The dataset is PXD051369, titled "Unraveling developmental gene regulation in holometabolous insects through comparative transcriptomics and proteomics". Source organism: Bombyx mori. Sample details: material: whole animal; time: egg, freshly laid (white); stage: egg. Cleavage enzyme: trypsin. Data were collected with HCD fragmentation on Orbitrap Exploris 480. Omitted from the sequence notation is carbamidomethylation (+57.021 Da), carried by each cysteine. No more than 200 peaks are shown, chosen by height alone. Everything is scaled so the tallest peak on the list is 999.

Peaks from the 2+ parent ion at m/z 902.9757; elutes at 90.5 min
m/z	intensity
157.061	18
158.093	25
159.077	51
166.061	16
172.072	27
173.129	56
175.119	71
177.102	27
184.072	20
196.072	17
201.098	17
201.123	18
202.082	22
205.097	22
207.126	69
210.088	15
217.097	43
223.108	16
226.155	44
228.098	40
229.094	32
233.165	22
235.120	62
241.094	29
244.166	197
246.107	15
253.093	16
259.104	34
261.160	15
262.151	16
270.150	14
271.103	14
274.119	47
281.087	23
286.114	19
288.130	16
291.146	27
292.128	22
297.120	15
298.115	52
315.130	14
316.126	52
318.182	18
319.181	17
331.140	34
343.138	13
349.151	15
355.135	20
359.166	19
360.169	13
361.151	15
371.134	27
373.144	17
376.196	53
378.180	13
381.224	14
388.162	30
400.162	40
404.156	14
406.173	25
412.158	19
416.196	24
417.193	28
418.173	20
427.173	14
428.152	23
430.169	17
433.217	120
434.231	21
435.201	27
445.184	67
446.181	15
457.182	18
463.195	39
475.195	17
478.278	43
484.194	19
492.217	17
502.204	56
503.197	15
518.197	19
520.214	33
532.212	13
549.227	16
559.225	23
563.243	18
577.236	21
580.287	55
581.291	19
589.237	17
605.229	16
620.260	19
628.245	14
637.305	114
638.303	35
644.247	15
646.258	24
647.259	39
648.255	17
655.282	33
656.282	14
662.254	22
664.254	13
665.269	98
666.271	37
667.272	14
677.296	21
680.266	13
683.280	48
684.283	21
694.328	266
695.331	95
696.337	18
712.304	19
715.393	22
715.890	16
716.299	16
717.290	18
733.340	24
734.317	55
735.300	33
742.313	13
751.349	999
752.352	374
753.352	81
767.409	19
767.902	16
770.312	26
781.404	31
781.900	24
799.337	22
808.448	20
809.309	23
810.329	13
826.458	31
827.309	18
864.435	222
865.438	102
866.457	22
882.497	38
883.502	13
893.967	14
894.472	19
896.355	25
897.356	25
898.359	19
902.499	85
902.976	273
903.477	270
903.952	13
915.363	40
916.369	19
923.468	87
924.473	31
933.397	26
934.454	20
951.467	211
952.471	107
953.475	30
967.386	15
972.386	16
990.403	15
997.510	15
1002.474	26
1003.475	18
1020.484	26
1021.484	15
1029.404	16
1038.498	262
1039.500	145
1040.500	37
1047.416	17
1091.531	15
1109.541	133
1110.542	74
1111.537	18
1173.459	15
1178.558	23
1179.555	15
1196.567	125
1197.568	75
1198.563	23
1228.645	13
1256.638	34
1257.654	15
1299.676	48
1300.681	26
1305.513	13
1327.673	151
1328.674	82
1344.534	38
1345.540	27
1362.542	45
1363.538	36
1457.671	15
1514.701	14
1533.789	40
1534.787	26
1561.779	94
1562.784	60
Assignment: FLDYLRDSVFAPHPK
Assignment confidence: 0.99
Modifications: none
Chemical formula: C86H125N21O22
Monoisotopic mass: 1803.9308 Da
Mass error: +3.3 ppm
Residues whose order the peaks leave open: F1-L2, Y4-R6, S8-V9, P14-K15
Peaks accounted for: 902.976 = parent(2+), 903.477 = parent(2+) 13C, 244.166 = y2, 1327.673 = b11, 1109.541 = b9, 1561.779 = b13, 923.468 = b7, 1328.674 = b11 13C, 1110.542 = b9 13C, 1562.784 = b13 13C, 376.196 = b3, 1299.676 = a11, 226.155 = y2-H2O, 478.278 = y4, 1533.789 = a13, 882.497 = y8, 1256.638 = b10, 924.473 = b7 13C, 781.404 = b13(2+), 1534.787 = a13 13C, 1300.681 = a11 13C, 781.900 = b13(2+) 13C, 715.393 = y12(2+), 233.165 = a2, 808.448 = b6, 894.472 = parent-NH3(2+), 1111.537 = b9 13C2, 715.890 = y12(2+) 13C, 997.510 = y9, 261.160 = b2, 381.224 = y3, 893.967 = parent-H2O(2+), 883.502 = y8 13C, 1228.645 = a10
Likely co-fragmented peptide: GGGGSFGYSYGGGSGGGFSASSLGGGFGGGSR, charge 3, m/z 902.39; its peaks: 172.072 = b3, 175.119 = y1, 229.094 = b4, 262.151 = y2, 316.126 = b5, 433.217 = y5, 463.195 = b6, 520.214 = b7, 580.287 = y6, 637.305 = y7, 683.280 = b8, 694.328 = y8, 751.349 = y9, 770.312 = b9, 864.435 = y10, 951.467 = y11, 990.403 = b11, 1038.498 = y12, 1047.416 = b12, 1196.567 = y14, 1305.513 = b16, 1362.542 = b17, 1514.701 = y18